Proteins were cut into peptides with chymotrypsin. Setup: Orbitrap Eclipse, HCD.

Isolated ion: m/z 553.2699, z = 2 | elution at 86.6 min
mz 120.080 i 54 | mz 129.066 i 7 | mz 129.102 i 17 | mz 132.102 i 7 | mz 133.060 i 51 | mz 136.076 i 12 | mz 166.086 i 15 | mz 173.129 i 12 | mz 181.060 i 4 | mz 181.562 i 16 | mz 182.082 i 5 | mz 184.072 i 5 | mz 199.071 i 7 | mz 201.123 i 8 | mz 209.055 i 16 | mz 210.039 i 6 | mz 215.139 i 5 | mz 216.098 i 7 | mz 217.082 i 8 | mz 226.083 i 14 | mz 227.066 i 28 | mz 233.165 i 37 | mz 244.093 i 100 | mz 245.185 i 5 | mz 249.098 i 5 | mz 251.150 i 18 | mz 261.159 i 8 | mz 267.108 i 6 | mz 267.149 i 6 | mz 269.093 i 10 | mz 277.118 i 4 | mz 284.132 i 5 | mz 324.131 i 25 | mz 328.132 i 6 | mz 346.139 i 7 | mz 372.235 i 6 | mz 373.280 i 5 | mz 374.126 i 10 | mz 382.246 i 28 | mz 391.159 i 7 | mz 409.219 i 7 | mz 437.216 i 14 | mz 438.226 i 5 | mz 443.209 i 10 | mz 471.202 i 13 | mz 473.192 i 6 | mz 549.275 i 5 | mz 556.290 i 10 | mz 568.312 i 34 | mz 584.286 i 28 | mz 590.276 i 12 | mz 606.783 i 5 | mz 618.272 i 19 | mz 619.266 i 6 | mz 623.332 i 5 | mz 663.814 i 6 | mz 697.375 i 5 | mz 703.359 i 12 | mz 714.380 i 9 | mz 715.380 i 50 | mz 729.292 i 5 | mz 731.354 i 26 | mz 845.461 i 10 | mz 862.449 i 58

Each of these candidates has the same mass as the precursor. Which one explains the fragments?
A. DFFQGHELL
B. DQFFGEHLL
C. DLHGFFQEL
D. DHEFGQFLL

It's B: DQFFGEHLL.

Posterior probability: 99%
Ion assignments: 120.080 immonium F | 132.102 y1 | 216.098 a2 | 226.083 b2-H2O | 227.066 b2-NH3 | 244.093 b2 | 245.185 y2 | 249.098 EH-H2O internal | 251.150 HL internal | 267.108 EH internal | 324.131 GEH internal | 382.246 y3 | 391.159 b3 | 437.216 GEHL internal | 471.202 FGEH internal | 568.312 y5 | 697.375 y6-H2O | 715.380 y6 | 862.449 y7